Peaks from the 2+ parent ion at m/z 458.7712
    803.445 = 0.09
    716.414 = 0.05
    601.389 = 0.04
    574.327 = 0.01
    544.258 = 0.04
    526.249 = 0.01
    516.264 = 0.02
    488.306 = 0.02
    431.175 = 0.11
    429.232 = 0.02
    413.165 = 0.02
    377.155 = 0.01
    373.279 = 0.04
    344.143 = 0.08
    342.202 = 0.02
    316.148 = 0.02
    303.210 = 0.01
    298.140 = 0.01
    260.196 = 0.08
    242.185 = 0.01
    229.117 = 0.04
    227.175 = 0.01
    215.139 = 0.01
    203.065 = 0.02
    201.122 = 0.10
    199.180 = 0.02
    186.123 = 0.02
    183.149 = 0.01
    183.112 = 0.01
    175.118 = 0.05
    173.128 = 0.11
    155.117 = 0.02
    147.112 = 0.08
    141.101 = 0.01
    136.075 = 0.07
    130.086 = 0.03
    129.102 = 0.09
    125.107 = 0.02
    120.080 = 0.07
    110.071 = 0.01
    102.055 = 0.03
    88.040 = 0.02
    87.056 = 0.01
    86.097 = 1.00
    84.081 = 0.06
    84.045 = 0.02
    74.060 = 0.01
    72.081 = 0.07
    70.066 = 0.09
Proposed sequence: LSDLDILK
Probability correct: 99%
Calculated monoisotopic mass: 915.5277 Da
Precursor mass error: +0.2 ppm
Share of listed intensity explained: 79%
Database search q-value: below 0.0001
From protein: Protein translocase subunit SecA (secA, A0T0G5)
Protein's organism: Phaeodactylum tricornutum
Observed mass: 915.528 Da
Residues whose order the peaks leave open: none
Matched peaks:
  86.10 L/I immonium
  431.18 internal SDLD
  173.13 a2
  201.12 b2
  129.10 y1-H2O
  803.45 y7
  344.14 internal DLD
  147.11 y1
  260.20 y2
  84.08 K-NH3 immonium
  716.41 y6
  229.12 internal DL
  544.26 b5
  373.28 y3
  601.39 y5
  130.09 y1-NH3
  316.15 b3
  342.20 internal LDI
  488.31 y4
  199.18 internal IL-CO
  516.26 a5
  429.23 b4
  203.07 internal SD
  88.04 D immonium
  183.11 b2-H2O
  298.14 b3-H2O
  242.19 y2-H2O
  227.18 internal IL
  526.25 b5-H2O

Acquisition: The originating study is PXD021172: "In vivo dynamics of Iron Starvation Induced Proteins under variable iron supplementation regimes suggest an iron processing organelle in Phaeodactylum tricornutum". Species of origin: Phaeodactylum tricornutum. Proteolytic enzyme: trypsin. Data were collected on Q Exactive Plus.